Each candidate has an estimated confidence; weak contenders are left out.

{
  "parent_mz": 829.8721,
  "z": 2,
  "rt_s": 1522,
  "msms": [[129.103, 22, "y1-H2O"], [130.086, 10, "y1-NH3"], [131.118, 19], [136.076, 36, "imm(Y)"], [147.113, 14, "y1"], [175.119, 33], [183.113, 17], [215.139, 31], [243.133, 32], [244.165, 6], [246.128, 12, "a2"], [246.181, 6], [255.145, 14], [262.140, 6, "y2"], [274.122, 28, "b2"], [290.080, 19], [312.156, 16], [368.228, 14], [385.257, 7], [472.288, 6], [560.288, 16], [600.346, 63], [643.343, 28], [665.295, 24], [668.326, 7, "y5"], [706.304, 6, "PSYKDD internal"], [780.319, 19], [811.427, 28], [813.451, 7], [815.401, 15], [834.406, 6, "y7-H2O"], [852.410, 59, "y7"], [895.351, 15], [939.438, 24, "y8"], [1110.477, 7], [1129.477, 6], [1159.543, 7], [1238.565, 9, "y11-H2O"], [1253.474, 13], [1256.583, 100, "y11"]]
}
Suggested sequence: IC[Carbamidomethyl]EPGYSPSYKDDK, 99%
Monoisotopic mass: 1657.7294 Da; Precursor mass error: +0.2 ppm; Intensity explained: 42%; Bonds covered: 7 of 13; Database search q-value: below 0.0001; Neutral mass: 1657.730 Da

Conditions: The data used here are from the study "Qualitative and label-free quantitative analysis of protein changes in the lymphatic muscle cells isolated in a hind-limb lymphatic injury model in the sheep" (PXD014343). Species sampled: Ovis aries. Sample details: material: primary lymphatic muscle cells (cultured); medium: DMEM high glucose with 10% fetal bovine serum; pooling: cells pooled from three sheep by leg of origin. Peptides were generated by digestion with trypsin. MS used: Q Exactive.